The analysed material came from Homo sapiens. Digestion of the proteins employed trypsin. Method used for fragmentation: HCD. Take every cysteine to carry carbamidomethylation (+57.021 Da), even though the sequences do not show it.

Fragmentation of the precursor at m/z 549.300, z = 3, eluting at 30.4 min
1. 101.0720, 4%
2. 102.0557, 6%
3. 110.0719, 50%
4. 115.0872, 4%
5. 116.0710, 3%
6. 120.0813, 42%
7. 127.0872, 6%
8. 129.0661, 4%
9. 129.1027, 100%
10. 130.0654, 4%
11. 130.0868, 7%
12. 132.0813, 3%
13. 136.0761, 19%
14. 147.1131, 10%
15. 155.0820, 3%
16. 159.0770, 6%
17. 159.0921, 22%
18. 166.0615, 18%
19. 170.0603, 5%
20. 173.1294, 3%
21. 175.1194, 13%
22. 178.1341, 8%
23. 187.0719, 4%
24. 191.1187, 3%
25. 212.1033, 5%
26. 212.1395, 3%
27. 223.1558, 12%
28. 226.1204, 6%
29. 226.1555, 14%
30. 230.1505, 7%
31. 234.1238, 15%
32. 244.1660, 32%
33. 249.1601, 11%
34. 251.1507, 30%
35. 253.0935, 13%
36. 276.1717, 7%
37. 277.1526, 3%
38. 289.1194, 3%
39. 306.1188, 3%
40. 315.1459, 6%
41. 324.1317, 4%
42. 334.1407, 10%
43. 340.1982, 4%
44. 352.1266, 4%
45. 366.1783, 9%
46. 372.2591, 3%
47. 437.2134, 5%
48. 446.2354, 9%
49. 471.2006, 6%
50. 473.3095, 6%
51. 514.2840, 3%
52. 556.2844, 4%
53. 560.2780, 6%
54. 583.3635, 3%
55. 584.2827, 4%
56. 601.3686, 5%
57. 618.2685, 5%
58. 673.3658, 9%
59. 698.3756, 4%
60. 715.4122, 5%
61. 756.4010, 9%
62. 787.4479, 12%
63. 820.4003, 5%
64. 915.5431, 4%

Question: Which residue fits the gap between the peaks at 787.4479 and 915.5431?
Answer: Between the peaks lies a gap of 128.0952, matching lysine (K), for which the residue mass is 128.0950.

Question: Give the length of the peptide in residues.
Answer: Length: 13 residues.

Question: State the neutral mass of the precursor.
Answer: The m/z less the proton mass (1.00728), all multiplied by 3, is 1644.878 Da.

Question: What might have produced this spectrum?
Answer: LHDAFFKWQTKPK
Confidence: high

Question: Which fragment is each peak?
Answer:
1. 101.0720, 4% immonium Q
2. 102.0557, 6% ?
3. 110.0719, 50% immonium H
4. 115.0872, 4% ?
5. 116.0710, 3% ?
6. 120.0813, 42% immonium F
7. 127.0872, 6% ?
8. 129.0661, 4% ?
9. 129.1027, 100% y1-H2O+
10. 130.0654, 4% ?
11. 130.0868, 7% y1-NH3+
12. 132.0813, 3% ?
13. 136.0761, 19% ?
14. 147.1131, 10% y1+
15. 155.0820, 3% ?
16. 159.0770, 6% ?
17. 159.0921, 22% immonium W
18. 166.0615, 18% ?
19. 170.0603, 5% ?
20. 173.1294, 3% ?
21. 175.1194, 13% ?
22. 178.1341, 8% ?
23. 187.0719, 4% ?
24. 191.1187, 3% ?
25. 212.1033, 5% ?
26. 212.1395, 3% ?
27. 223.1558, 12% a2+
28. 226.1204, 6% ?
29. 226.1555, 14% y2-H2O+
30. 230.1505, 7% ?
31. 234.1238, 15% ?
32. 244.1660, 32% y2+
33. 249.1601, 11% ?
34. 251.1507, 30% b2+
35. 253.0935, 13% ?
36. 276.1717, 7% ?
37. 277.1526, 3% ?
38. 289.1194, 3% ?
39. 306.1188, 3% ?
40. 315.1459, 6% ?
41. 324.1317, 4% int. HDA
42. 334.1407, 10% int. DAF
43. 340.1982, 4% ?
44. 352.1266, 4% ?
45. 366.1783, 9% b3+
46. 372.2591, 3% y3+
47. 437.2134, 5% b4+
48. 446.2354, 9% ?
49. 471.2006, 6% int. HDAF
50. 473.3095, 6% y4+
51. 514.2840, 3% ?
52. 556.2844, 4% ?
53. 560.2780, 6% ?
54. 583.3635, 3% ?
55. 584.2827, 4% b5+
56. 601.3686, 5% y5+
57. 618.2685, 5% ?
58. 673.3658, 9% ?
59. 698.3756, 4% y11++
60. 715.4122, 5% ?
61. 756.4010, 9% ?
62. 787.4479, 12% y6+
63. 820.4003, 5% ?
64. 915.5431, 4% y7+

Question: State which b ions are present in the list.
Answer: b2, b3, b4 and b5.

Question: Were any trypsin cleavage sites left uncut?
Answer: 1 found, after K7.

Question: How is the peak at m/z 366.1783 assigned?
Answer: Ion: b3+. m/z: 366.1783. Corresponds to the first 3 residues (LHD), charge 1+.

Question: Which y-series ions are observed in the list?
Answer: y1, y2, y3, y4, y5, y6, y7 and y11.